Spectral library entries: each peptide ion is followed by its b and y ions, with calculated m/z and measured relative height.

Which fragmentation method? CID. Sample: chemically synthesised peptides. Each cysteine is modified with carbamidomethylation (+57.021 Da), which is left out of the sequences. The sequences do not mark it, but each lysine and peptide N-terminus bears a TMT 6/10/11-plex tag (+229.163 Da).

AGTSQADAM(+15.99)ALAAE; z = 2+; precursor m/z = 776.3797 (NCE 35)
peak 290.135 / 17 <y3>
peak 459.276 / 33 <b3>
peak 474.256 / 33 <y5>
peak 621.291 / 17 <y6>
peak 674.367 / 17 <b5>
peak 745.404 / 50 <b6>
peak 860.431 / 17 <b7>
peak 931.468 / 50 <b8>
peak 1078.504 / 50 <b9>
peak 1093.483 / 50 <y11>
peak 1149.541 / 50 <b10>
peak 1262.625 / 100 <b11>
peak 1333.662 / 17 <b12>

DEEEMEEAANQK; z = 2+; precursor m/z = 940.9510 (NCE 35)
peak 345.197 / 30 <b1>
peak 376.276 / 34 <y1>
peak 445.251 / 1 <y6++>
peak 474.240 / 32 <b2>
peak 504.334 / 25 <y2>
peak 575.292 / 15 <y8++>
peak 603.282 / 52 <b3>
peak 618.377 / 56 <y3>
peak 689.414 / 61 <y4>
peak 704.335 / 11 <y10++>
peak 732.325 / 67 <b4>
peak 760.451 / 93 <y5>
peak 863.365 / 63 <b5>
peak 889.494 / 67 <y6>
peak 992.408 / 79 <b6>
peak 1018.537 / 40 <y7>
peak 1121.451 / 100 <b7>
peak 1149.577 / 52 <y8>
peak 1192.488 / 58 <b8>
peak 1263.525 / 55 <b9>
peak 1278.620 / 47 <y9>
peak 1377.568 / 27 <b10>
peak 1407.662 / 34 <y10>
peak 1505.626 / 31 <b11>
peak 1536.705 / 33 <y11>

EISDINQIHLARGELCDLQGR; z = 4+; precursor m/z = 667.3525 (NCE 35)
peak 359.213 / 3 <b1>
peak 360.199 / 2 <y3>
peak 374.674 / 1 <y6++>
peak 472.297 / 4 <b2>
peak 473.283 / 19 <y4>
peak 508.928 / 31 <y13+++>
peak 540.640 / 3 <b12+++>
peak 546.623 / 6 <y14+++>
peak 559.329 / 3 <b3>
peak 588.310 / 6 <y5>
peak 589.309 / 3 <y15+++>
peak 602.662 / 11 <b14+++>
peak 627.323 / 7 <y16+++>
peak 637.817 / 25 <y11++>
peak 640.346 / 37 <b9++>
peak 674.356 / 35 <b4>
peak 693.700 / 1 <b16+++>
peak 694.359 / 31 <y12++>
peak 696.888 / 7 <b10++>
peak 703.360 / 2 <y18+++>
peak 732.406 / 27 <b11++>
peak 748.341 / 4 <y6>
peak 762.889 / 100 <y13++>
peak 769.737 / 5 <b18+++>
peak 787.440 / 16 <b5>
peak 810.457 / 2 <b12++>
peak 812.423 / 4 <b19+++>
peak 819.431 / 33 <y14++>
peak 831.430 / 4 <b20+++>
peak 838.968 / 2 <b13++>
peak 861.425 / 2 <y7>
peak 883.460 / 10 <y15++>
peak 901.483 / 7 <b6>
peak 903.489 / 3 <b14++>
peak 940.481 / 8 <y16++>
peak 960.031 / 1 <b15++>
peak 1029.541 / 9 <b7>
peak 1047.489 / 1 <y9>
peak 1054.537 / 1 <y18++>
peak 1142.625 / 6 <b8>

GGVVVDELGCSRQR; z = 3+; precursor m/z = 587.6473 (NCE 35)
peak 175.119 / 1 <y1>
peak 230.143 / 2 <y3++>
peak 303.178 / 3 <y2>
peak 344.213 / 2 <b2>
peak 382.185 / 2 <y6++>
peak 438.727 / 40 <y7++>
peak 443.282 / 10 <b3>
peak 503.248 / 100 <y8++>
peak 542.350 / 18 <b4>
peak 546.311 / 1 <y4>
peak 560.762 / 5 <y9++>
peak 610.296 / 1 <y10++>
peak 641.418 / 10 <b5>
peak 659.830 / 2 <y11++>
peak 709.364 / 1 <y12++>
peak 729.882 / 12 <b12++>
peak 737.875 / 3 <y13++>
peak 756.445 / 50 <b6>
peak 763.363 / 2 <y6>
peak 793.912 / 9 <b13++>
peak 885.488 / 19 <b7>
peak 998.572 / 1 <b8>
peak 1005.489 / 1 <y8>

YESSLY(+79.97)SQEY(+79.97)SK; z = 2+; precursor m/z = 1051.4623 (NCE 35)
peak 376.276 / 28 <y1>
peak 393.234 / 30 <b1>
peak 463.308 / 30 <y2>
peak 522.276 / 100 <b2>
peak 609.308 / 38 <b3>
peak 647.254 / 1 <y7++>
peak 696.340 / 34 <b4>
peak 703.796 / 7 <y8++>
peak 706.337 / 37 <y3>
peak 747.312 / 2 <y9++>
peak 790.828 / 4 <y10++>
peak 809.424 / 42 <b5>
peak 835.380 / 9 <y4>
peak 963.439 / 36 <y5>
peak 1052.454 / 4 <b6>
peak 1139.486 / 9 <b7>
peak 1267.545 / 16 <b8>
peak 1293.500 / 32 <y7>
peak 1396.587 / 33 <b9>
peak 1406.584 / 17 <y8>
peak 1493.616 / 29 <y9>
peak 1580.648 / 36 <y10>
peak 1639.617 / 18 <b10>
peak 1709.691 / 9 <y11>
peak 1726.649 / 4 <b11>